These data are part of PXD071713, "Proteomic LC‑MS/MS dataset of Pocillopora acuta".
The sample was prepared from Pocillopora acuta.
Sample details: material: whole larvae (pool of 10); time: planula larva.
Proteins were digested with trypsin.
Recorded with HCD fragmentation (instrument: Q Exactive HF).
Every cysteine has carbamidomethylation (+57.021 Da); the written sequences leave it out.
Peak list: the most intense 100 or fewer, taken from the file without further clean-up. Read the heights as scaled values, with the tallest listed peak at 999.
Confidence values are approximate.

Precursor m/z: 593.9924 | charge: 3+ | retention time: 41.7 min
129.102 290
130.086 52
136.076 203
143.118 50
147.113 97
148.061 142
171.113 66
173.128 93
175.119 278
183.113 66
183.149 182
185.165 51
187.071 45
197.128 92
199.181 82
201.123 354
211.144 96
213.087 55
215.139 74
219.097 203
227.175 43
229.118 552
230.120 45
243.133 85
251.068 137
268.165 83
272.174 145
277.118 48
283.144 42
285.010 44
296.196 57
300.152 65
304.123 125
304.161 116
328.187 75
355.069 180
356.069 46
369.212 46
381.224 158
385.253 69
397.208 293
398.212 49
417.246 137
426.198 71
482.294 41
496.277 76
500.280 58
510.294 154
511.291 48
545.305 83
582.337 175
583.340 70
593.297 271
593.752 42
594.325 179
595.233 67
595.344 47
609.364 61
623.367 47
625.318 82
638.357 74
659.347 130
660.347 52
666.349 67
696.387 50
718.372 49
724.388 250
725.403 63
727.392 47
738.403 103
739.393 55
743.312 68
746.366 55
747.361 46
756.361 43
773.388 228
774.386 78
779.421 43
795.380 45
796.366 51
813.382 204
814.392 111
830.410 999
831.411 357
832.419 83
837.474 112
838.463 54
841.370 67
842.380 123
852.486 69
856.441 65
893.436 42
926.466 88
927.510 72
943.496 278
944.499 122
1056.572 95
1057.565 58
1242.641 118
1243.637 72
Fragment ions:
- 175.119: y1
- 304.161: y2
- 417.246: y3
- 545.305: y4
- 659.347: y5
- 773.388: y6
- 830.410: y7
- 943.496: y8
- 1056.572: y9
- 1242.641: y11
- 229.118: b2
- 328.187: b3
- 724.388: b7
- 837.474: b8
- 756.361: y6-NH3
- 813.382: y7-NH3
- 926.466: y8-NH3
- 201.123: a2
- 143.118: internal-LG-CO
- 171.113: internal-LG
- 183.149: internal-PL-CO
- 187.071: internal-GE
- 197.128: internal-VP
- 199.181: internal-LL-CO
- 211.144: internal-PL
- 215.139: internal-EL-CO
- 227.175: internal-LL
- 243.133: internal-EL
- 268.165: internal-PLG
- 397.208: internal-PLGE
- 510.294: internal-PLGEL
- 230.120: b2 isotope
- 398.212: internal-PLGE isotope
- 660.347: y5 isotope
- 774.386: y6 isotope
- 814.392: y7-NH3 isotope
- 831.411: y7 isotope
- 832.419: y7 2nd isotope
- 944.499: y8 isotope
- 1243.637: y11 isotope
Proposed sequence: VEVPLGELLGNNQIER, secure, 99%
Mods: none
Explained intensity: 56%
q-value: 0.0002
Precursor neutral mass: 1778.955 Da
Order taken from the database: V1-E2, P4-L5, G6-E7